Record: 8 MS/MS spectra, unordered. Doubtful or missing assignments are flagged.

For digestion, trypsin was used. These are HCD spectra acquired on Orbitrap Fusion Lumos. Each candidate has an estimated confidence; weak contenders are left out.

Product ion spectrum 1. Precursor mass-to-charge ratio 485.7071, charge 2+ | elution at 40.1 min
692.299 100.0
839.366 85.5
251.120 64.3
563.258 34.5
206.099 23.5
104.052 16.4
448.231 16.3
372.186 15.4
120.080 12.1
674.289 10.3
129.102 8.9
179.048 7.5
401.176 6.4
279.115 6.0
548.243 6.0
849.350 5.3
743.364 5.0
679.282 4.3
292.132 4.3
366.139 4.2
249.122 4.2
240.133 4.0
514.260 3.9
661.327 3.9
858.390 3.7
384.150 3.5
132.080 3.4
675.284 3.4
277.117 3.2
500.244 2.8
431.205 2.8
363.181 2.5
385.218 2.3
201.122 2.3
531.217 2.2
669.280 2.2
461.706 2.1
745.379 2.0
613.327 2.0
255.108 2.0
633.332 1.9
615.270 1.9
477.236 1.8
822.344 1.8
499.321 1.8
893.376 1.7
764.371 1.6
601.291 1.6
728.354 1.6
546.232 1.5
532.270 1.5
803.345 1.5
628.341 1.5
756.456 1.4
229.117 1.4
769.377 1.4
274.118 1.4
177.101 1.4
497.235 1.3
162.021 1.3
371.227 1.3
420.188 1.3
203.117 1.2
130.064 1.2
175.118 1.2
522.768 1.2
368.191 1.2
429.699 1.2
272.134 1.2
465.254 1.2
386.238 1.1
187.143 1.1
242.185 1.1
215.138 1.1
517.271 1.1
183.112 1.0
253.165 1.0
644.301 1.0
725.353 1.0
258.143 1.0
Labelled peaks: nothing assigned
Candidates, best first: no reliable match

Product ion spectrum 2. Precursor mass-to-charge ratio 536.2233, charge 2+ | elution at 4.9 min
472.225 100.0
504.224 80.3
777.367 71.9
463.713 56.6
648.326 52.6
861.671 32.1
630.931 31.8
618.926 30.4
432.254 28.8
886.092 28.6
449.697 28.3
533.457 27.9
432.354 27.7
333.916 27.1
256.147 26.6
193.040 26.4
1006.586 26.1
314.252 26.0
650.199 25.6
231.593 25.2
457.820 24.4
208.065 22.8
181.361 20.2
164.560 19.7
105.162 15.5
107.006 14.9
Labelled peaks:
432.254: y3
648.326: y5
777.367: y6
504.224: precursor-CH4SO(2+)
Candidates, best first:
- M[+15.9949]M[+15.9949]ESEREK	90%
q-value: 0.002

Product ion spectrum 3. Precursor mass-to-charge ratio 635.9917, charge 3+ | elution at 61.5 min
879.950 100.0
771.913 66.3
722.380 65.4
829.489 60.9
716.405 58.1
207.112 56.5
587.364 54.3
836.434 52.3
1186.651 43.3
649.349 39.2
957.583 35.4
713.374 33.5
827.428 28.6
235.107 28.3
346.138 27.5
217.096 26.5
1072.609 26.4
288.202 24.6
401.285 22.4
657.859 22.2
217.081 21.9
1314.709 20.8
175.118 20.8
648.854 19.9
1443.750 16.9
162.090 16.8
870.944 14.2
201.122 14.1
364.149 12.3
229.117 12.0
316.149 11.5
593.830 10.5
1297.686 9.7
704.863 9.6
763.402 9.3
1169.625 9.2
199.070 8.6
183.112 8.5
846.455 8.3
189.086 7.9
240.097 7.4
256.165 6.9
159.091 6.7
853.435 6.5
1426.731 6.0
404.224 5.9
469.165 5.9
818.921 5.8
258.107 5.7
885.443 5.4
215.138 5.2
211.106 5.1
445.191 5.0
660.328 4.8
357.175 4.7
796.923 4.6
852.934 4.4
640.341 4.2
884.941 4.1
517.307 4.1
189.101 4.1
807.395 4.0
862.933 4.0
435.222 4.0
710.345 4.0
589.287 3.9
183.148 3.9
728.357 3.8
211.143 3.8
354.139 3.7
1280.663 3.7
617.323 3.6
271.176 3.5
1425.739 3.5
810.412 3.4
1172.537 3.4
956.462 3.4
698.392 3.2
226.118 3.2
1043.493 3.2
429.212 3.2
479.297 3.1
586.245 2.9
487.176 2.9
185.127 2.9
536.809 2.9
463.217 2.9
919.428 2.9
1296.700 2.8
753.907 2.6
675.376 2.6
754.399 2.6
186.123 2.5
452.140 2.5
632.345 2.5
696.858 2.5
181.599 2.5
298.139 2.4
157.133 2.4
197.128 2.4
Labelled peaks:
175.118: y1
288.202: y2
401.285: y3
587.364: y4
716.405: y5
829.489: y6
957.583: y7
479.297: y7(2+)
1072.609: y8
536.809: y8(2+)
1186.651: y9
593.830: y9(2+)
1314.709: y10
657.859: y10(2+)
1443.750: y11
722.380: y11(2+)
771.913: y12(2+)
836.434: y13(2+)
879.950: y14(2+)
235.107: b2
364.149: b3
463.217: b4
271.176: y2-NH3
698.392: y5-H2O
1169.625: y9-NH3
1296.700: y10-H2O
1297.686: y10-NH3
648.854: y10-H2O(2+)
649.349: y10-NH3(2+)
1425.739: y11-H2O
1426.731: y11-NH3
713.374: y11-H2O(2+)
763.402: y12-NH3(2+)
827.428: y13-H2O(2+)
870.944: y14-H2O(2+)
217.096: b2-H2O
346.138: b3-H2O
207.112: a2
435.222: a4
189.086: internal-SE-CO
199.070: internal-SE-H2O
201.122: internal-EV-CO
211.106: internal-EV-H2O
217.081: internal-SE
229.117: internal-EV
240.097: internal-EQ-H2O
258.107: internal-EQ
298.139: internal-SEV-H2O
316.149: internal-SEV
357.175: internal-VEQ
429.212: internal-LEW
445.191: internal-SEVE
487.176: internal-EQND
159.091: imm. W
Candidates, best first:
- FSEVEQNDKLEWLIR	99%
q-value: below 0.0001

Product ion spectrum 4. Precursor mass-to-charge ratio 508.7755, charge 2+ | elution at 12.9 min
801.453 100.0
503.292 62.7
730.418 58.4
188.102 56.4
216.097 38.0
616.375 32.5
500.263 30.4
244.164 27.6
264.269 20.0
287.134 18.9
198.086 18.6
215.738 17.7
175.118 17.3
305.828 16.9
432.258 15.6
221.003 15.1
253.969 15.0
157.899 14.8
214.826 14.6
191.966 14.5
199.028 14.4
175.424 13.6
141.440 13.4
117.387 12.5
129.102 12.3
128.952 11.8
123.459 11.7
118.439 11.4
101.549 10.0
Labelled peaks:
175.118: y1
432.258: y3
503.292: y4
616.375: y5
730.418: y6
801.453: y7
216.097: b2
287.134: b3
198.086: b2-H2O
188.102: a2
500.263: precursor-NH3(2+)
Candidates, best first:
- NTANIAKER	99%
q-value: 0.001

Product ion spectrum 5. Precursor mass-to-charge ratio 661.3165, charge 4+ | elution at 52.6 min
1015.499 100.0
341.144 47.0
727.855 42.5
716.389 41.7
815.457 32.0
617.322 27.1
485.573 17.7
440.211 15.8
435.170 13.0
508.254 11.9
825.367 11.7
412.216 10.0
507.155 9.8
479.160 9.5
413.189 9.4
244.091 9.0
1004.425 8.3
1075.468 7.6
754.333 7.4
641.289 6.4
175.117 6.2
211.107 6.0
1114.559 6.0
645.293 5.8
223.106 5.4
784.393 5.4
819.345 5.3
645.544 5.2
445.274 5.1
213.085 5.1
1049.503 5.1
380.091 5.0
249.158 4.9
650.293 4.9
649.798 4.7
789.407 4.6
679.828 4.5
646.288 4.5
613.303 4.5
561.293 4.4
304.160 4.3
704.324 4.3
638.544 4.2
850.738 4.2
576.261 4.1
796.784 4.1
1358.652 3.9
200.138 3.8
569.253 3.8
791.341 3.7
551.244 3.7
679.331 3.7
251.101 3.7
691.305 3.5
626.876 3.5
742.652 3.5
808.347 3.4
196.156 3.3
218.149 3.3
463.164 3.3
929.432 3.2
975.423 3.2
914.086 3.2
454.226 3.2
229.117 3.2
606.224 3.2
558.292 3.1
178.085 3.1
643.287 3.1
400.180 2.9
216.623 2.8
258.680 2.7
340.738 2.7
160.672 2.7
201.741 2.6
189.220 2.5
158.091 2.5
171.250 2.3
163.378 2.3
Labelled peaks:
175.117: y1
304.160: y2
561.293: y4
789.407: y6
1015.499: y8
508.254: y8(2+)
1114.559: y9
679.331: y11(2+)
727.855: y12(2+)
485.573: y12(3+)
784.393: y13(2+)
251.101: b2
576.261: b5
704.324: b7
819.345: b8
1004.425: b10
1075.468: b11
158.091: y1-NH3
613.303: y10-NH3(2+)
223.106: a2
244.091: internal-GAD
341.144: internal-PDQ
440.211: internal-PDQV
454.226: internal-LPDQ
569.253: internal-PVEGAD
679.828: y11(2+) iso1
Candidates, best first:
- YSPVEGADANALPDQVPEEVKEER	99%
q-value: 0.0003

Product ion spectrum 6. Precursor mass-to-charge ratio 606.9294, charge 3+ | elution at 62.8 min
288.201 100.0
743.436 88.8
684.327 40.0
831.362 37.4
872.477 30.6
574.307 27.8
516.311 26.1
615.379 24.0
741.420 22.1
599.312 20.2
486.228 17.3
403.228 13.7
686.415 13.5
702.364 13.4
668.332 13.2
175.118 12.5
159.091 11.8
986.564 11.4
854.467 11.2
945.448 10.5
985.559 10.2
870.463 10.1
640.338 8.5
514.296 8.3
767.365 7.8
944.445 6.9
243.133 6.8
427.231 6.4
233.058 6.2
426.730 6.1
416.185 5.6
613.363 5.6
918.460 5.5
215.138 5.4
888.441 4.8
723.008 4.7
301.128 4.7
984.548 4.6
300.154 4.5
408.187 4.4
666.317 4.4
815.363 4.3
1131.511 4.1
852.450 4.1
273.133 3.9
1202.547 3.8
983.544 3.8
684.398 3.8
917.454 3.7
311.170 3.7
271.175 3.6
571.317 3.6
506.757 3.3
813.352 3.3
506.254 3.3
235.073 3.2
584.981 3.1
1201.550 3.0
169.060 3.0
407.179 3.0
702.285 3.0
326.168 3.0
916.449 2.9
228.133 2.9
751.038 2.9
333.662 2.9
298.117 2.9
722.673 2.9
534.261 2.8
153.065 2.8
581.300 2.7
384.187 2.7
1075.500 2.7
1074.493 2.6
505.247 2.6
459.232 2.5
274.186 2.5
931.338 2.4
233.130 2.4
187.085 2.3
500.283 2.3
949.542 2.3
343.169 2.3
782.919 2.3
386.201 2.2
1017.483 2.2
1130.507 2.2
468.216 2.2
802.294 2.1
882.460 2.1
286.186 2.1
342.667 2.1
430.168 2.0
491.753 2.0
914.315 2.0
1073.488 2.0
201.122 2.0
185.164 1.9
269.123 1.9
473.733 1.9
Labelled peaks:
175.118: y1
274.186: y2
574.307: y5
702.364: y6
888.441: y7
1017.483: y8
301.128: b2
430.168: b3
802.294: b6
931.338: b7
343.169: y6-NH3(2+)
914.315: b7-NH3
273.133: a2
159.091: imm. W
Candidates, best first:
- NWEDQEEWQGGWVR	90%
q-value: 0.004

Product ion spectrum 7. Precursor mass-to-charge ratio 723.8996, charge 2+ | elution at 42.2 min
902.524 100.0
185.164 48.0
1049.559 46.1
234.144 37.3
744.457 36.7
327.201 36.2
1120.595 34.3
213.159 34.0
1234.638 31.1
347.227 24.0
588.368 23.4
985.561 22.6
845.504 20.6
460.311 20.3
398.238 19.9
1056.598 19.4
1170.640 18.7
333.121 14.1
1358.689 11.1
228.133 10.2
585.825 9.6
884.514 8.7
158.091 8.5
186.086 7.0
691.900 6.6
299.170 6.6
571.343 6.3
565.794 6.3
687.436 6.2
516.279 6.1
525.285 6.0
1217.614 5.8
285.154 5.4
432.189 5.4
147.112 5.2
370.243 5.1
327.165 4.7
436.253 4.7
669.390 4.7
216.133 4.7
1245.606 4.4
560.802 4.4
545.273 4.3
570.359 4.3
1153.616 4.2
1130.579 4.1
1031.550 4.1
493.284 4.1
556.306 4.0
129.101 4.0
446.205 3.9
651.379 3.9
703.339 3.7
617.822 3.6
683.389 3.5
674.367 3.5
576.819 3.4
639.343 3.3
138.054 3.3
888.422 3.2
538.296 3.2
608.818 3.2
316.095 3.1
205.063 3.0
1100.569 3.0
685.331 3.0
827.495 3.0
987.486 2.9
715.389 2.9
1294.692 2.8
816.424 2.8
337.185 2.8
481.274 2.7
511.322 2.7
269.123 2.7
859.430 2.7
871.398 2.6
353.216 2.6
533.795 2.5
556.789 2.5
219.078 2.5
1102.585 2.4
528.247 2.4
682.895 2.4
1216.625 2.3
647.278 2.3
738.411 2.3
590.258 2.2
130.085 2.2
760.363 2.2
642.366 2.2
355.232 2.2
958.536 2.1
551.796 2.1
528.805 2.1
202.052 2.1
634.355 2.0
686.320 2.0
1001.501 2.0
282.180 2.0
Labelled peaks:
147.112: y1
234.144: y2
347.227: y3
460.311: y4
588.368: y5
687.436: y6
744.457: y7
845.504: y8
902.524: y9
1049.559: y10
525.285: y10(2+)
1120.595: y11
560.802: y11(2+)
1234.638: y12
617.822: y12(2+)
674.367: y13(2+)
213.159: b2
327.201: b3
398.238: b4
545.273: b5
703.339: b7
760.363: b8
859.430: b9
987.486: b10
1100.569: b11
129.101: y1-H2O
130.085: y1-NH3
216.133: y2-H2O
570.359: y5-H2O
571.343: y5-NH3
827.495: y8-H2O
884.514: y9-H2O
985.561: y10-CH4SO
1031.550: y10-H2O
493.284: y10-CH4SO(2+)
516.279: y10-H2O(2+)
1056.598: y11-CH4SO
1102.585: y11-H2O
528.805: y11-CH4SO(2+)
551.796: y11-H2O(2+)
1170.640: y12-CH4SO
1216.625: y12-H2O
1217.614: y12-NH3
585.825: y12-CH4SO(2+)
608.818: y12-H2O(2+)
642.366: y13-CH4SO(2+)
481.274: b5-CH4SO
528.247: b5-NH3
538.296: b6-CH4SO
639.343: b7-CH4SO
685.331: b7-H2O
686.320: b7-NH3
185.164: a2
370.243: a4
691.900: precursor-CH4SO(2+)
715.389: precursor-NH3(2+)
158.091: internal-NA-CO
186.086: internal-NA
205.063: internal-M[+15.9949]G
219.078: internal-AM[+15.9949]
228.133: internal-LN
285.154: internal-GVQ
299.170: internal-LNA
333.121: internal-NAM[+15.9949]
355.232: internal-QLL
446.205: internal-LNAM[+15.9949]
Candidates, best first:
- VLNAM[+15.9949]GTGVQLLSK	99%
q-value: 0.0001

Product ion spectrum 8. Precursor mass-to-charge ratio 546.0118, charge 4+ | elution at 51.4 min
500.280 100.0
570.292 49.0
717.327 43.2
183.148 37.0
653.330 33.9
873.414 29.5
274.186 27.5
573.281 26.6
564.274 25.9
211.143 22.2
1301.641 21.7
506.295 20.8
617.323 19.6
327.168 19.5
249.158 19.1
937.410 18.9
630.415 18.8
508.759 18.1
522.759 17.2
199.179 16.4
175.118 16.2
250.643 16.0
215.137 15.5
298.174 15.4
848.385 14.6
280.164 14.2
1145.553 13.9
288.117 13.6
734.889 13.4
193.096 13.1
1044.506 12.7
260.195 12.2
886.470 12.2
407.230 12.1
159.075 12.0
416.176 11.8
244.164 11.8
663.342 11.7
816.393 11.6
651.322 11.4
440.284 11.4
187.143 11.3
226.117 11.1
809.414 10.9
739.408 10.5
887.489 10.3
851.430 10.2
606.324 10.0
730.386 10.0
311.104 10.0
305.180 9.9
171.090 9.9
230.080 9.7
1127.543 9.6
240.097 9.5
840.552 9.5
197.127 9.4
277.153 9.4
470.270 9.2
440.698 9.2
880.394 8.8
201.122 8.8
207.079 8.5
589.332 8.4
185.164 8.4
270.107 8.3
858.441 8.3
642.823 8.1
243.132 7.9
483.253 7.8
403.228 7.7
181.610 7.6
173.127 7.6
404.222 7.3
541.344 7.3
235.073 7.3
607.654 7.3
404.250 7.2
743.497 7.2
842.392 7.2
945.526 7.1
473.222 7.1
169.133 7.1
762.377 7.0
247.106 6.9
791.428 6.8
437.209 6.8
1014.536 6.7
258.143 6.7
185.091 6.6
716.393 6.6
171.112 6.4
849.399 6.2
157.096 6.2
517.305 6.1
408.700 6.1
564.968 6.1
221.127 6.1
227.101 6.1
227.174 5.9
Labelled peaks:
260.195: y2
407.230: y3
570.292: y4
717.327: y5
880.394: y6
440.698: y6(2+)
937.410: y7
159.075: b2
288.117: b3
416.176: b4
848.385: b7
473.222: b8(2+)
1044.506: b9
522.759: b9(2+)
1145.553: b10
573.281: b10(2+)
1301.641: b12
651.322: b12(2+)
506.295: y4-CH4SO
653.330: y5-CH4SO
816.393: y6-CH4SO
408.700: y6-CH4SO(2+)
873.414: y7-CH4SO
270.107: b3-H2O
1127.543: b10-H2O
564.274: b10-H2O(2+)
258.143: internal-TVG
280.164: internal-PVT-H2O
298.174: internal-PVT
617.323: internal-PVTVGY
Candidates, best first:
- TGEQFERPVTVGYM[+15.9949]YM[+15.9949]LK	99%
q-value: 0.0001